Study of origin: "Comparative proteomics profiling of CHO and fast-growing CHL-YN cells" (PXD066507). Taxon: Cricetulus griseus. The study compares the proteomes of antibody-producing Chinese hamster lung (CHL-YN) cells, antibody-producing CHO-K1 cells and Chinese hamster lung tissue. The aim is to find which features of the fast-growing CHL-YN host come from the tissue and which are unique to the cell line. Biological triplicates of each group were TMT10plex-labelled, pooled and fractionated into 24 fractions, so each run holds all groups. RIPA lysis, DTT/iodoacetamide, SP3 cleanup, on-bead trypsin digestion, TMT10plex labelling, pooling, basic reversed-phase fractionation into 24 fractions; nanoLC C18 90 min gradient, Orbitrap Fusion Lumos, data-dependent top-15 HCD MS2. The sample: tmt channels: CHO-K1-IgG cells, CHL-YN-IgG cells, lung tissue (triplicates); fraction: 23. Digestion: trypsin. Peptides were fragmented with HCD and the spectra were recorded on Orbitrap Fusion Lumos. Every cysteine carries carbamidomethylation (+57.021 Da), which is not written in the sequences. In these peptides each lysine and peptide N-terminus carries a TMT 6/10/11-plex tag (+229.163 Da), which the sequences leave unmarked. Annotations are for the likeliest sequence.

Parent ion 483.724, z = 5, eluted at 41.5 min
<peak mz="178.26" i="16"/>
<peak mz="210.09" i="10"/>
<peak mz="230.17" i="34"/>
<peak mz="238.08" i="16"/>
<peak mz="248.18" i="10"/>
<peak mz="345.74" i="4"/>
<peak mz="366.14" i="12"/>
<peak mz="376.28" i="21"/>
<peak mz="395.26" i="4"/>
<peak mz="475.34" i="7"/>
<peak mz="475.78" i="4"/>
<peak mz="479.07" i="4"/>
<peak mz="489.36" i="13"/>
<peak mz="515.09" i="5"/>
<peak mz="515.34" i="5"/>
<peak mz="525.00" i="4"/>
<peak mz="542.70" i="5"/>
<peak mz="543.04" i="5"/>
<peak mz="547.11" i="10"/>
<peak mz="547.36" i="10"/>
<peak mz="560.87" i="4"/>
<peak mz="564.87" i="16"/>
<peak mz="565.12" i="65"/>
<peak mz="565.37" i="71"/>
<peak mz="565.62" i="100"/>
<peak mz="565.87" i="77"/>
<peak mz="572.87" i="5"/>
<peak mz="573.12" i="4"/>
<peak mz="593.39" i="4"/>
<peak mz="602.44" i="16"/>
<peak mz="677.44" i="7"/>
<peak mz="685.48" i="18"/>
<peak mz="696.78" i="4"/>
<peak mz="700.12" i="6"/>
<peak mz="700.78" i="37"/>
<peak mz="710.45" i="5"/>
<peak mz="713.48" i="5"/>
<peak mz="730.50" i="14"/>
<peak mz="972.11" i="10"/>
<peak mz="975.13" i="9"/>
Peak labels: y1 +K 376.28; y2 +V 475.34; y4 +PL 685.48; y8+++ 542.70; b3++ +MKA 395.26; intact tag 230.17; y8+++ 13C 543.04
ID: MKAPEKKPLVK
Reliability: 90%
Modified residues: only the fixed ones
Chemical formula: C98[13C]20H205N20[15N]5O24S
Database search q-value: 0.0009
Neutral mass: 2413.584 Da